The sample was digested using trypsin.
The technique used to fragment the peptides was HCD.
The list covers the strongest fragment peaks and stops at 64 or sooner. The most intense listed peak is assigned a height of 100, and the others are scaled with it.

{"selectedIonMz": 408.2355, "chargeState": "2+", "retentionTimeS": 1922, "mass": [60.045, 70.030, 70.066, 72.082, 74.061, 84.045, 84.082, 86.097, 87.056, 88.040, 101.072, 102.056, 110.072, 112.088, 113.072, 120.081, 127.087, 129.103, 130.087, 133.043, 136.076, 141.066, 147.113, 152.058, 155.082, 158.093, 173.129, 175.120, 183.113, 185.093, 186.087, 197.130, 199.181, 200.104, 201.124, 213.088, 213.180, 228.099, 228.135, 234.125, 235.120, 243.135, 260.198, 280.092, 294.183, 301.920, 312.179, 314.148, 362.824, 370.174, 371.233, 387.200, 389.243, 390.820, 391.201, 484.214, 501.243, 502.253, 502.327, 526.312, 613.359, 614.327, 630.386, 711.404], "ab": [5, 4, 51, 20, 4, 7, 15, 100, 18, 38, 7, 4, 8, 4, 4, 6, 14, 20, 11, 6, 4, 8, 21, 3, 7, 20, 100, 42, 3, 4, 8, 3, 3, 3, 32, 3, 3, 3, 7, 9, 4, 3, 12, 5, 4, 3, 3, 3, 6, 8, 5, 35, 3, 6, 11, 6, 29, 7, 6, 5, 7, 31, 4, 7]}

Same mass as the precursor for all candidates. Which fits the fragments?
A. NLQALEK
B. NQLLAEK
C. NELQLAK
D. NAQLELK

Candidate D.

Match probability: 0.99
Interpreted peaks: 147.113 [y1] | 260.198 [y2] | 389.243 [y3] | 502.327 [y4] | 630.386 [y5] | 186.087 [b2] | 314.148 [b3] | 129.103 [y1-H2O] | 130.087 [y1-NH3] | 371.233 [y3-H2O] | 613.359 [y5-NH3] | 87.056 [a1] | 158.093 [a2] | 84.045 [immonium E-H2O] | 84.082 [immonium K-NH3] | 86.097 [immonium L/I] | 101.072 [immonium Q] | 102.056 [immonium E]